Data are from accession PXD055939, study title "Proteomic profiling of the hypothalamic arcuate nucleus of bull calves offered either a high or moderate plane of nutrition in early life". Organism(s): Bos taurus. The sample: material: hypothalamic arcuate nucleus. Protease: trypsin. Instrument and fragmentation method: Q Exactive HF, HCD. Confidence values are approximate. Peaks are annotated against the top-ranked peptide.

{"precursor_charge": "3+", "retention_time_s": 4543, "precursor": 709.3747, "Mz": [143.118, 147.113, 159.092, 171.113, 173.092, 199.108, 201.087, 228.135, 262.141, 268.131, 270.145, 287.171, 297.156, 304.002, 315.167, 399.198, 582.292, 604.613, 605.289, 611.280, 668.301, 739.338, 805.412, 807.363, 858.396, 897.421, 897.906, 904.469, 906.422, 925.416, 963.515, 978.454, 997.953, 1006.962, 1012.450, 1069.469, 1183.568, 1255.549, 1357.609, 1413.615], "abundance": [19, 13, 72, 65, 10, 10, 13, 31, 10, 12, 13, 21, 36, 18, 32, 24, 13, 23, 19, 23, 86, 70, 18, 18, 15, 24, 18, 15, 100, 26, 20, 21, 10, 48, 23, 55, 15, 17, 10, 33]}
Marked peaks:
147.113 y1 +K
605.289 y6
805.412 y8 +SI
904.469 y9 +V
963.515 y19++
201.087 b2 +AE
287.171 y3-H2O
978.454 b10-H2O
173.092 a2
Putative IDs:
* AEAADLRPGDIIVSINGESAK [probable]
Modifications: none; Mass error: +0.4 ppm; Explained intensity: 13%; Cleavages seen: 5 of 20; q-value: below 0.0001; Measured neutral mass: 2125.102 Da; Order not fixed by the main ion series: A1-E2, A3-I12, S14-I15, N16-A20